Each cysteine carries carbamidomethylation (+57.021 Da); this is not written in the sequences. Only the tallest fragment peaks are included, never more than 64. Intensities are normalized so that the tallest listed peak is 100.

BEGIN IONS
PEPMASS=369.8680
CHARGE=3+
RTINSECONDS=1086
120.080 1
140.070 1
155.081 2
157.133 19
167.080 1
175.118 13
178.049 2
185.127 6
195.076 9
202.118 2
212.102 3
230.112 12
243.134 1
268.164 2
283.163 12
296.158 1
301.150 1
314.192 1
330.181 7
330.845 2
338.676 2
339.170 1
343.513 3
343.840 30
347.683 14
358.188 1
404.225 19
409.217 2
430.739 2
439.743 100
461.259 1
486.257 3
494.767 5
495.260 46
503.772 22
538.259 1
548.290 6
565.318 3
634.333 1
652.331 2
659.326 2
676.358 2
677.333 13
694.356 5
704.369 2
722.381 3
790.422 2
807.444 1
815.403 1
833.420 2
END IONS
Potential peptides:
1) TQAIESFRR (high)
PTMs: none | Chemical formula: C47H78N16O15 | Bond coverage: 6 of 8 | Organism: Caenorhabditis elegans | Stretches of unproven order: S6-R8
Fragment matches: 120.080 -> imm. F, 157.133 -> int(AI-CO), 175.118 -> y1, 185.127 -> int(AI), 202.118 -> a2, 212.102 -> b2-H2O, 230.112 -> b2, 243.134 -> int(IE), 283.163 -> y4^2, 301.150 -> b3, 314.192 -> y2-NH3, 338.676 -> y5-H2O^2, 339.170 -> y5-NH3^2, 347.683 -> y5^2, 404.225 -> y6^2, 430.739 -> y7-H2O^2, 439.743 -> y7^2, 461.259 -> y3-NH3, 494.767 -> y8-H2O^2, 495.260 -> y8-NH3^2, 503.772 -> y8^2, 548.290 -> y4-NH3, 565.318 -> y4, 677.333 -> y5-NH3, 694.356 -> y5, 790.422 -> y6-NH3, 807.444 -> y6

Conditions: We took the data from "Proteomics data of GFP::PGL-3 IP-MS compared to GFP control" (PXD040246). The sample was taken from Caenorhabditis elegans. Sample details: material: embryos; treatment: heat stress (26 °C); extract: GFP-Trap immunoprecipitation. Proteins were proteolysed with trypsin. Instrument: Orbitrap Exploris 480, HCD.